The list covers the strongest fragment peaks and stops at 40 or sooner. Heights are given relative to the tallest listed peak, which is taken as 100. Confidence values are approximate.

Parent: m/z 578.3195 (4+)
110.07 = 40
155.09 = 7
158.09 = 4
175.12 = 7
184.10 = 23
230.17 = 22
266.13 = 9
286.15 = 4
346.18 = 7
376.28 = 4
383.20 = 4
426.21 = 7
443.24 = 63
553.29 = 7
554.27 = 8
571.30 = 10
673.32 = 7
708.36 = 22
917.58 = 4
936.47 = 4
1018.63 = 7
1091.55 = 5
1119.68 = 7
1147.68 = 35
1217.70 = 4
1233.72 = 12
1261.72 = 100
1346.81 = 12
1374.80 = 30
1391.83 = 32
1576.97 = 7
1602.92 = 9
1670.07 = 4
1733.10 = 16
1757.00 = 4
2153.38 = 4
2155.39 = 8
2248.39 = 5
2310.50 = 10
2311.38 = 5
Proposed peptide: [TMT6plex]-SK[TMT6plex]VGSTENIK[Succinyl]HQPGGGR
Conf.: high
Runners-up: none
Formula: C92[13C]8H166N28[15N]2O32; Calculated monoisotopic mass: 2309.2494 Da; Precursor mass error: -0.2 ppm; Share of listed intensity explained: 73%; Cleavages seen: 10 of 16; Source protein: Microtubule-associated protein 4 (MAP4, P27816); Protein positions: 937-953; Order taken from the database: S1-S5
Marked peaks: 110.07 (imm. H); 158.09 (y(1)-NH3); 175.12 (y(1)); 230.17 (whole tag); 266.13 (internal-HQ); 286.15 (y(6)++); 346.18 (y(4)); 426.21 (y(5)-NH3); 443.24 (y(5)); 554.27 (y(6)-NH3); 571.30 (y(6)); 708.36 (y(7)); 917.58 (b(5)); 936.47 (y(8)); 1018.63 (b(6)); 1119.68 (a(7)); 1147.68 (b(7)); 1233.72 (a(8)); 1261.72 (b(8)); 1346.81 (a(9)); 1374.80 (b(9)); 1602.92 (b(10))

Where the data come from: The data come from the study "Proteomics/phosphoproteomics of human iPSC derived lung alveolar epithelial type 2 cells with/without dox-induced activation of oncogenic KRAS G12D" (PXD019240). Taxon: Homo sapiens. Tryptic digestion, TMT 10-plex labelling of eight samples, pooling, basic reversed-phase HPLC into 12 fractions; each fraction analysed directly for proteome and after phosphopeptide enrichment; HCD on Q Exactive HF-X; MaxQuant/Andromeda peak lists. Recorded for this sample: strain: iPSC line with NKX2-1 GFP and SFTPC tdTomato reporters; material: iPSC-derived alveolar epithelial type 2 cells; genotype: doxycycline-inducible KRAS G12D in AAVS1; extract: whole proteome; tmt mix: doxycycline vs vehicle. Proteolysis was carried out with trypsin. Source instrument: Q Exactive HF-X. Where isotope peaks gave a fragment's charge, it was converted to its singly charged m/z.